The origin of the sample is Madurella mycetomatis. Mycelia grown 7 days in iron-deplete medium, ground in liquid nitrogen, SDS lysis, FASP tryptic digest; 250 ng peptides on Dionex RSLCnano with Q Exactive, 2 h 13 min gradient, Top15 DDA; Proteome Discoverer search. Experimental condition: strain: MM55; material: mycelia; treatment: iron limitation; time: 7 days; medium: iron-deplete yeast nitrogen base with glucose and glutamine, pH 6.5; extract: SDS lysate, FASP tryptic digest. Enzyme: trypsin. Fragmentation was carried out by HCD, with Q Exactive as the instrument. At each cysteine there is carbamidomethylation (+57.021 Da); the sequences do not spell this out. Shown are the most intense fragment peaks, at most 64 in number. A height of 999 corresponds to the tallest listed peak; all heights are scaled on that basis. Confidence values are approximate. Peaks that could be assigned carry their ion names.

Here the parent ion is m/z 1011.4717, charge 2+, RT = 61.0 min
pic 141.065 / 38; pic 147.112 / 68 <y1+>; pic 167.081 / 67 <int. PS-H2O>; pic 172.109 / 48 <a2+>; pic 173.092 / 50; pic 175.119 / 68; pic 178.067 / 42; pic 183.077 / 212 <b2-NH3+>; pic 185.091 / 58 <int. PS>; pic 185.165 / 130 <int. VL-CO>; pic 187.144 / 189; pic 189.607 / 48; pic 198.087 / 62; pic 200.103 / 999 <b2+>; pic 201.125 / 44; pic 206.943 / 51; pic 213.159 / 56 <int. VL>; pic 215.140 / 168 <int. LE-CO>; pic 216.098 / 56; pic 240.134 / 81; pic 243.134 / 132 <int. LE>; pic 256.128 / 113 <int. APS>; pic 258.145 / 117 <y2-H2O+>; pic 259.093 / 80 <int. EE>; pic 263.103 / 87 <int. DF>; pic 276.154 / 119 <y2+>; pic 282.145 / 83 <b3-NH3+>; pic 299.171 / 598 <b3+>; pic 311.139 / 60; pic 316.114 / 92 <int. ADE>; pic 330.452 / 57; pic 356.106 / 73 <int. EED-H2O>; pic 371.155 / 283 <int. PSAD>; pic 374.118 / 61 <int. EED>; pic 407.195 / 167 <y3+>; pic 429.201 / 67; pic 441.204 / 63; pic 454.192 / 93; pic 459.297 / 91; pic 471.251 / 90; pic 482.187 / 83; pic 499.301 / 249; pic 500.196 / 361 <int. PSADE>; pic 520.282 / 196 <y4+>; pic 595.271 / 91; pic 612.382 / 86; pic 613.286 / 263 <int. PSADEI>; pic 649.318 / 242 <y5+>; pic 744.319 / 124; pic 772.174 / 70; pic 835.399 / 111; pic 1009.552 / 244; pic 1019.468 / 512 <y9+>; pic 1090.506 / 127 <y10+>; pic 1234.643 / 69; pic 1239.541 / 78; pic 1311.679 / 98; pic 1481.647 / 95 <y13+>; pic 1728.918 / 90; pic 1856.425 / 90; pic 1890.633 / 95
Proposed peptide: AQVLEEDFAPSADEIMEK
Reliability: high, 99%
Modifications: none | Calculated monoisotopic mass: 2020.9299 Da | Mass error: -0.5 ppm | Cleavages seen: 10 of 17 | From protein: Importin subunit beta-3 (MMYC01_207965, A0A175VUR9) | Protein positions: 689-706 | Species: Madurella mycetomatis | Measured neutral mass: 2020.929 Da | Residues the ladder does not order: A1-Q2, L4-E5, E6-F8, P10-D13